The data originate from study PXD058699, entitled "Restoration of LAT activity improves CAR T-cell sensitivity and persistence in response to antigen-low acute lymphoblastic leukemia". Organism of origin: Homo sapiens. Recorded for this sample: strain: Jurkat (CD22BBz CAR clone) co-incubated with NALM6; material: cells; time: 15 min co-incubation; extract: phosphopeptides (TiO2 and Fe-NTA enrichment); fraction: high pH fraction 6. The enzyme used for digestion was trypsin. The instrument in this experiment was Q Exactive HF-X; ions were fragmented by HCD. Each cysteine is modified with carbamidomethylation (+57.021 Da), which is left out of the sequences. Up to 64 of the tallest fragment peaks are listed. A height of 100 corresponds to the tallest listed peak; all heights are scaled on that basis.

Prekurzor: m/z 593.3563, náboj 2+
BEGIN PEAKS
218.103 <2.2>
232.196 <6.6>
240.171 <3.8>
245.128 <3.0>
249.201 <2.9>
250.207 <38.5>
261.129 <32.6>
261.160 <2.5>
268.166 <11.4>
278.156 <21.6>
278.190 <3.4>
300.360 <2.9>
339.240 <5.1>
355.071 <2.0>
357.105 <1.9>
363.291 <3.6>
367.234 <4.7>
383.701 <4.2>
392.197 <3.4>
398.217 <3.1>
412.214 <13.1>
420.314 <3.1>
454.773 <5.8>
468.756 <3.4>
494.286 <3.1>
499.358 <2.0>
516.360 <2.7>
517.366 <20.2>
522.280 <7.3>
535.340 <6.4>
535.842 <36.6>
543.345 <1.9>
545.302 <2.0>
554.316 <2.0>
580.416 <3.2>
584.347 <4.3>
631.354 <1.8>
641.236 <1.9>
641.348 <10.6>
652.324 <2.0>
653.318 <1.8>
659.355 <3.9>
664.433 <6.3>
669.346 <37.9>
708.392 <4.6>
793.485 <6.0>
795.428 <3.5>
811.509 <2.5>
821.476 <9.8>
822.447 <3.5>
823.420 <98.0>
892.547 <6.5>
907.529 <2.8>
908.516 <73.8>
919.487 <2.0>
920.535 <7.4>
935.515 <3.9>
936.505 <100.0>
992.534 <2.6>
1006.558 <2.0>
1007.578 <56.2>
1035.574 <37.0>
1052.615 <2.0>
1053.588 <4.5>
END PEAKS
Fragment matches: 232.20: y2-18, 245.13: internal PF, 250.21: y2, 261.13: b2-17, 268.17: internal PGL, 278.16: b2, 363.29: y3, 367.23: internal PGLV, 383.70: b6(2+), 392.20: internal PFF, 412.21: b7(2+), 420.31: y4, 468.76: b8(2+), 494.29: a4, 517.37: y5, 522.28: b4, 535.84: y9(2+), 554.32: internal R(+6.02)PFF, 584.35: prec-18(2+), 641.35: a5, 652.32: b5-17, 659.36: internal PFFPGL, 664.43: y6, 669.35: b5, 795.43: a7, 811.51: y7, 823.42: b7, 908.52: a8, 919.49: b8-17, 936.51: b8, 1007.58: a9, 1035.57: b9
Shortlist:
1) DR(+6.02)PFFPGLVK(+4.03) - 99%
Mods: a heavy SILAC label on R2 and a SILAC label on K10 | Mass error: +2.5 ppm | Explained intensity: 85% | Bonds covered: 9 of 9 | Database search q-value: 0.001 | Measured neutral mass: 1184.698 Da